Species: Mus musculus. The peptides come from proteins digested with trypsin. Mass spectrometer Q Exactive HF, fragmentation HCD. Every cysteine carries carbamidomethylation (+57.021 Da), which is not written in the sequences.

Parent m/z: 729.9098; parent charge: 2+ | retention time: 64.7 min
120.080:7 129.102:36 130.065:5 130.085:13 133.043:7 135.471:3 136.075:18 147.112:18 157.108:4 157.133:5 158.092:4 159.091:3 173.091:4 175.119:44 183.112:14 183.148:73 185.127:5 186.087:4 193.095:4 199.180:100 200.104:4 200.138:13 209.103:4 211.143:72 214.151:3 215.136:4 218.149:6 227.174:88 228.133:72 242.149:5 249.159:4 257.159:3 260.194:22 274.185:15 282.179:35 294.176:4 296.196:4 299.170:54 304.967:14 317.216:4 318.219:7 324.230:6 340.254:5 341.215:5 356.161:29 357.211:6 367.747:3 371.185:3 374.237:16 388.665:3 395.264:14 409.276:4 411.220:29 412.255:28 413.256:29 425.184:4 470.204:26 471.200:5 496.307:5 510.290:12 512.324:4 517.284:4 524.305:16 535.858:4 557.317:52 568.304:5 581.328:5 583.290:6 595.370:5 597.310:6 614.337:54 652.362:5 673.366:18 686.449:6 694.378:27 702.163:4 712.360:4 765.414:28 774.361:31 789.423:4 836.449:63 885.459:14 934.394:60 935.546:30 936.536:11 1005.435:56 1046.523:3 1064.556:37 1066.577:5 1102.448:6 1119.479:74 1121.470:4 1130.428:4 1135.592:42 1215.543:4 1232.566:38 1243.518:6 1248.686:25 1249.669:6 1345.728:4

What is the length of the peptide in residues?
Number of residues: 13.

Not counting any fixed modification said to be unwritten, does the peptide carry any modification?
Nope.

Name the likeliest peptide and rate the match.
LPLAEVAAHPWVR, 0.99

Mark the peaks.
157.108 (y1-18) | 158.092 (y1-17) | 159.091 (immonium W) | 175.119 (y1) | 183.148 (a2) | 211.143 (b2) | 242.149 (internal-VAA) | 257.159 (y2-17) | 274.185 (y2) | 282.179 (internal-PLA) | 324.230 (b3) | 395.264 (b4) | 411.220 (internal-PLAE) | 510.290 (internal-PLAEV) | 524.305 (b5) | 557.317 (y4) | 568.304 (y10^2) | 581.328 (internal-PLAEVA) | 673.366 (y12^2) | 694.378 (y5) | 765.414 (y6) | 836.449 (y7) | 1064.556 (y9) | 1135.592 (y10) | 1248.686 (y11) | 1345.728 (y12)
Probable co-eluting peptide: ILLNACCPGWVR (2+), giving 227.174 (b2) | 517.284 (y4) | 614.337 (y5) | 934.394 (y7) | 1005.435 (y8) | 1119.479 (y9) | 1232.566 (y10)